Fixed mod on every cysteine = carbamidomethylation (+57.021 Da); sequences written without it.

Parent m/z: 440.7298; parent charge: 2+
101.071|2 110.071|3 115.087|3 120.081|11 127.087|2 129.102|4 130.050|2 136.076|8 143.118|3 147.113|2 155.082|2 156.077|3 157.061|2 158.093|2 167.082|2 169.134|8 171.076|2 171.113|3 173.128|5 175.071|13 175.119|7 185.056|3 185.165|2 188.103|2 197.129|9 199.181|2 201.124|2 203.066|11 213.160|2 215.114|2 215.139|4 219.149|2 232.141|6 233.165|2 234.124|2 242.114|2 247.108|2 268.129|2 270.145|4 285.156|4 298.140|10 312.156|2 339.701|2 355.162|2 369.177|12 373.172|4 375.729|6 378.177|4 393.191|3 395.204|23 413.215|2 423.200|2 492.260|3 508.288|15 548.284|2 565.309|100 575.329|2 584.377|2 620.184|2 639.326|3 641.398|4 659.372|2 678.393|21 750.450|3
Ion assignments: 175.119 is y1, 232.141 is y2, 395.204 is y3, 508.288 is y4, 565.309 is y5, 678.393 is y6, 339.701 is y6^2+, 203.066 is b2, 373.172 is b4, 158.093 is y1-NH3, 215.114 is y2-NH3, 378.177 is y3-NH3, 548.284 is y5-NH3, 185.056 is b2-H2O, 298.140 is b3-H2O, 355.162 is b4-H2O, 175.071 is a2, 143.118 is internal LG-CO, 171.113 is internal LG, 173.128 is internal SL-CO, 201.124 is internal SL, 136.076 is imm Y
Possible identities:
- N[Deamidated]SLGLYGR | confident, 98%
Formula: C38H61N11O13; Calculated mass: 879.4450 Da; Backbone bonds with an ion: 6 of 7; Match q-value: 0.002; Protein match: Angiopoietin-like protein 8 (ANGPTL8, Q6UXH0); Protein's organism: Homo sapiens; Order taken from the database: N1-S2

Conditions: Species sampled: Homo sapiens. Protein digestion was performed with trypsin. Acquisition: HCD on Orbitrap Fusion Lumos.